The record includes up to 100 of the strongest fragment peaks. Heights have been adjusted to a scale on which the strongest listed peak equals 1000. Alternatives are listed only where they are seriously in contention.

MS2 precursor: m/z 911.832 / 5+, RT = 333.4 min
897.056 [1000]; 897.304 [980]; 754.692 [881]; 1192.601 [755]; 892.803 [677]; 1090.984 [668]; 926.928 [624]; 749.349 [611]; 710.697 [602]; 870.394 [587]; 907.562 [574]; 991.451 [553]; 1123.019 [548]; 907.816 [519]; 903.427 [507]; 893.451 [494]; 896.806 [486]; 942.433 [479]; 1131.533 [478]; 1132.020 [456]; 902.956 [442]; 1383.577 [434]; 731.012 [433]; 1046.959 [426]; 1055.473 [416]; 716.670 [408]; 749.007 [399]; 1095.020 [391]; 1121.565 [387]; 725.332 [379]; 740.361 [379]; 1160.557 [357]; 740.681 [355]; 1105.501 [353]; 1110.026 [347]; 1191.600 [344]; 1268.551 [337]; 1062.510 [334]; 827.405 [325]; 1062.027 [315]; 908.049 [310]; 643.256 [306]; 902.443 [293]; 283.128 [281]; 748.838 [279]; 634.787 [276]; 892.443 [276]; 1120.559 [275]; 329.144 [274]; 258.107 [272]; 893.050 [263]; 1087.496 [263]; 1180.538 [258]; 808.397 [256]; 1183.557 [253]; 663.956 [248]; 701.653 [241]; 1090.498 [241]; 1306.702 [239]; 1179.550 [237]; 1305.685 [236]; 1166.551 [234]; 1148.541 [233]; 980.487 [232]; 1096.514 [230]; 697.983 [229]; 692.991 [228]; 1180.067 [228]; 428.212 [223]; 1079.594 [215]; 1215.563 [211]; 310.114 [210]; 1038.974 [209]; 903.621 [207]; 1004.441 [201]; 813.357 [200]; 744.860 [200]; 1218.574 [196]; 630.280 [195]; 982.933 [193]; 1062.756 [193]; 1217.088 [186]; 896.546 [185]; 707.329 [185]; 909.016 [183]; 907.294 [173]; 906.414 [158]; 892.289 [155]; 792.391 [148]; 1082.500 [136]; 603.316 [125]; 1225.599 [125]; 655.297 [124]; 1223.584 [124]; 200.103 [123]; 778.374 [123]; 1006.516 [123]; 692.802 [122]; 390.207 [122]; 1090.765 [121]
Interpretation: [Carbamyl]-HEAFESDLAAHQDRVEQIAAIAQELNELDYYDSHNVNTR (highly likely)
PTMs: carbamylation on the N-terminus | Elemental formula: C194H292N58O70 | Bonds covered: 18 of 38 | Protein's organism: Homo sapiens | Order taken from the database: H1-E2, A3-I18, S33-H34, N35-V36, N37-R39
Interpreted peaks: 390.207 -> y3, 603.316 -> y5, 827.405 -> y7, 942.433 -> y8, 1105.501 -> y9, 1268.551 -> y10, 634.787 -> y10^2, 1383.577 -> y11, 748.838 -> y12^2, 813.357 -> y13^2, 870.394 -> y14^2, 926.928 -> y15^2, 991.451 -> y16^2, 1055.473 -> y17^2, 1090.984 -> y18^2, 1218.574 -> y21^2, 310.114 -> b2, 707.329 -> b18^3, 731.012 -> b19^3, 1131.533 -> b20^2, 754.692 -> b20^3, 792.391 -> b21^3, 1223.584 -> b22^2, 1096.514 -> b29^3, 1087.496 -> y9-18, 982.933 -> y16-17^2, 1046.959 -> y17-17^2, 1082.500 -> y18-17^2, 1123.019 -> b20-17^2, 1179.550 -> b21-17^2, 329.144 -> AQE internal

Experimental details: The sample is from Homo sapiens. The sample: material: cell lysate tryptic digest; method: 1D RP UHPLC-MS/MS, 480 min gradient. Enzymatic digestion was performed using trypsin. Fragmentation type: HCD.